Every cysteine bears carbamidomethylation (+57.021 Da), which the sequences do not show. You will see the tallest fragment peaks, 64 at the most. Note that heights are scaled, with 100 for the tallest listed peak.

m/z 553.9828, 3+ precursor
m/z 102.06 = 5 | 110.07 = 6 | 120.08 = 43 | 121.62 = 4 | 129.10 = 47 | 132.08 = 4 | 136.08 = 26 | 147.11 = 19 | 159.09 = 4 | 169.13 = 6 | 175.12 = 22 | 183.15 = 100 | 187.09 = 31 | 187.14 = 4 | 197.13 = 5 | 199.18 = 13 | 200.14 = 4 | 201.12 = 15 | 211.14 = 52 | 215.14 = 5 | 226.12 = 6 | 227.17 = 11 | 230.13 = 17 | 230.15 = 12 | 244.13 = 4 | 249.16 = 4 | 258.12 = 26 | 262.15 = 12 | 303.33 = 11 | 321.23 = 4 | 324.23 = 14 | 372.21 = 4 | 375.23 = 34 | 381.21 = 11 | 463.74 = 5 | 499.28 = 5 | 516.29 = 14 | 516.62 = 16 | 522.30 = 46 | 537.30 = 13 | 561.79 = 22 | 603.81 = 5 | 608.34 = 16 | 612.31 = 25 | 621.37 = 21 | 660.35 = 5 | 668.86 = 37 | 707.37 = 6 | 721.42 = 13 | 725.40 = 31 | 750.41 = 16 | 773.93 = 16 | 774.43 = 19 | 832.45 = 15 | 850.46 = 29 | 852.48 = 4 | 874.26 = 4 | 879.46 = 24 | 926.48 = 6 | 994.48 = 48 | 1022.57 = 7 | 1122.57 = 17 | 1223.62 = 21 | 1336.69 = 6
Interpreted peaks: {"y1": 175.12, "y2": 262.15, "y3": 375.23, "y4": 522.30, "y5": 621.37, "y6": 750.41, "y7": 879.46, "y8": 994.48, "y9": 1122.57, "y9(2+)": 561.79, "y10": 1223.62, "y10(2+)": 612.31, "y11(2+)": 668.86, "y12(2+)": 725.40, "y13(2+)": 773.93, "y13(3+)": 516.29, "b2": 211.14, "b3": 324.23, "a2": 183.15, "int. LT-CO": 187.14, "int. LT-H2O": 197.13, "int. LL-CO": 199.18, "int. LS": 201.12, "int. LT": 215.14, "int. LL": 227.17, "int. TK": 230.15, "int. KD": 244.13, "imm(E)": 102.06, "imm(F)": 120.08, "y13(3+) iso1": 516.62, "y13(2+) iso1": 774.43}
Putative peptide: IPLLTKDEEVFLSR
Estimated confidence: secure
Modified residues: none
Molecular formula: C76H126N18O23
Bonds covered: 13 of 13
Neutral mass: 1658.927 Da
Residues the ladder does not order: none

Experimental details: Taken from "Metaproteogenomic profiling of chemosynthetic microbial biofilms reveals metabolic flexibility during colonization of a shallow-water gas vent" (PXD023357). Recorded for this sample: organism: microbial mat metagenome (Epsilon- and Gammaproteobacteria); material: filamentous microbial biofilm; setting: shallow-water marine gas vent, about 3 m depth; extract: total protein, Laemmli buffer and urea, in-gel trypsin digest; method: label-free nanoLC-MS/MS, C18, Q Exactive HF, data-dependent acquisition. Digestion was done with trypsin.